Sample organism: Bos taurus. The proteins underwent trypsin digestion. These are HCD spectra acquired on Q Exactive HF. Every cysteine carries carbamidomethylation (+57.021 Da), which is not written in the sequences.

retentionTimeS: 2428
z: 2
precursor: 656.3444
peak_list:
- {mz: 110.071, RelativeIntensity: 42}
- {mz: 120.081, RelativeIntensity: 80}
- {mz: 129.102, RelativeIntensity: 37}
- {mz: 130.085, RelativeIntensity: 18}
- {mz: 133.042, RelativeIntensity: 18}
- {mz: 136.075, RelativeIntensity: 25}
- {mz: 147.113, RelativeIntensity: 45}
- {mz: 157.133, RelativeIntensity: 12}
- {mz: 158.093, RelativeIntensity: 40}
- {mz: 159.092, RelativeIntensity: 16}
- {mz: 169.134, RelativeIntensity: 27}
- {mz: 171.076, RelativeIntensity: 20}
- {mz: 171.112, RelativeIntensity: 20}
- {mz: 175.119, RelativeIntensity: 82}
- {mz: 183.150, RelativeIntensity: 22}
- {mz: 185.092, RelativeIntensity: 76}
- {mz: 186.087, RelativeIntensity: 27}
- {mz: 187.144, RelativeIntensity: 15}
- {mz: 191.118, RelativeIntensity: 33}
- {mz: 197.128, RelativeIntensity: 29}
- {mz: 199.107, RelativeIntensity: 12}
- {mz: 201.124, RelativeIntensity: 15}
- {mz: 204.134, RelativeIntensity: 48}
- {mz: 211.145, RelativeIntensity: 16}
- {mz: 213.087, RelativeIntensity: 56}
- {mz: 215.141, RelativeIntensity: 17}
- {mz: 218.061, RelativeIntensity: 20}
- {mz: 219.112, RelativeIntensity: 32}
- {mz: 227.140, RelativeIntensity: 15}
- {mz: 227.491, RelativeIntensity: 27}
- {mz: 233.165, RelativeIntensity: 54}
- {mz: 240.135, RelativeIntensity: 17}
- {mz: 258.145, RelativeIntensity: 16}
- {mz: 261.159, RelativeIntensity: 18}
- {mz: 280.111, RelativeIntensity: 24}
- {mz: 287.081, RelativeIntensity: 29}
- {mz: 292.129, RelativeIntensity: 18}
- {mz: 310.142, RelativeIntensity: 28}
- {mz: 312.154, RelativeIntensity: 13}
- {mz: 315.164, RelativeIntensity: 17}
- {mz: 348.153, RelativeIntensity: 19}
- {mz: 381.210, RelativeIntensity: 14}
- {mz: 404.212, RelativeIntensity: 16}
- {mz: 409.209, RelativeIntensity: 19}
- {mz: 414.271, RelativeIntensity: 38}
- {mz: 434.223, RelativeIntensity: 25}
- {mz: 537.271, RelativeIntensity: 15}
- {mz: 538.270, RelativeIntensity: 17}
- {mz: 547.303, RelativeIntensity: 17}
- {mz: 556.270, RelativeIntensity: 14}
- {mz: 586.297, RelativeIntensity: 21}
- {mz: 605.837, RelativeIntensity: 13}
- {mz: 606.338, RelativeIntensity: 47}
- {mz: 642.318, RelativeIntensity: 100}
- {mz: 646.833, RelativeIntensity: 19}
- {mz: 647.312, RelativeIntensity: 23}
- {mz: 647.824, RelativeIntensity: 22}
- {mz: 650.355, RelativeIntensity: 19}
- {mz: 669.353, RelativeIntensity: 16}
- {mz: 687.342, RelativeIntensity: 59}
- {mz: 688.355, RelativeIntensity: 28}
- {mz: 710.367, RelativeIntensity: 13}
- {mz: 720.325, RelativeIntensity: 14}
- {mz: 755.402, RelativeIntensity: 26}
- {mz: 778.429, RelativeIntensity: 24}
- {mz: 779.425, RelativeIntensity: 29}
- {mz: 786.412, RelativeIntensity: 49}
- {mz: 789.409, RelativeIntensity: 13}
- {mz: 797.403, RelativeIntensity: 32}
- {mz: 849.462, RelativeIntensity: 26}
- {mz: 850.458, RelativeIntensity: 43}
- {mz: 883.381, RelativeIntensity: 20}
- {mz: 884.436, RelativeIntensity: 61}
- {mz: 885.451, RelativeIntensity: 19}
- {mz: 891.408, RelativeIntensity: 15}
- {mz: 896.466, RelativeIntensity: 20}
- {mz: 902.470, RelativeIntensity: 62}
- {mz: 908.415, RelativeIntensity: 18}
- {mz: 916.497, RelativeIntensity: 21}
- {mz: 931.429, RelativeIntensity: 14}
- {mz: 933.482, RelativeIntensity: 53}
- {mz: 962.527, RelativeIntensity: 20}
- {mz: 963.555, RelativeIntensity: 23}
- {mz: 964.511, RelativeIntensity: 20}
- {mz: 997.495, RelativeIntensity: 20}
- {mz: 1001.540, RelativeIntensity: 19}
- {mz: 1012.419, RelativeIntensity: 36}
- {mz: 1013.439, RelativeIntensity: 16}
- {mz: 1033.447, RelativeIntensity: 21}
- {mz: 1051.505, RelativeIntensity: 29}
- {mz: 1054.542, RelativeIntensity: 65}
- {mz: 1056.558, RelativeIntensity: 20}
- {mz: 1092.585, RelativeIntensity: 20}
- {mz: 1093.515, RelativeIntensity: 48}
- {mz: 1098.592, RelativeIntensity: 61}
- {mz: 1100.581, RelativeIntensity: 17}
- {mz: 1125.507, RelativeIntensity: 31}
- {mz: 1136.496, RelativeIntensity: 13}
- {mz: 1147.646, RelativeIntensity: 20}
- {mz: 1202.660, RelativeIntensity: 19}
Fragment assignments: 129.102 -> y1-H2O, 130.085 -> y1-NH3, 136.075 -> immonium Y, 147.113 -> y1, 240.135 -> b3-H2O, 258.145 -> b3, 315.164 -> b4, 434.223 -> y4, 547.303 -> y5, 647.824 -> parent-NH3++, 710.367 -> y6, 797.403 -> y7, 884.436 -> y8, 1054.542 -> y10
ID: SGIGLSSYLSAEK (90%)
Elemental formula: C57H94N14O21
Theoretical neutral mass: 1310.6718 Da
Precursor error: +1.9 ppm
Explained intensity: 14%
Bonds covered: 8 of 12
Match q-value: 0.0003
Precursor neutral mass: 1310.674 Da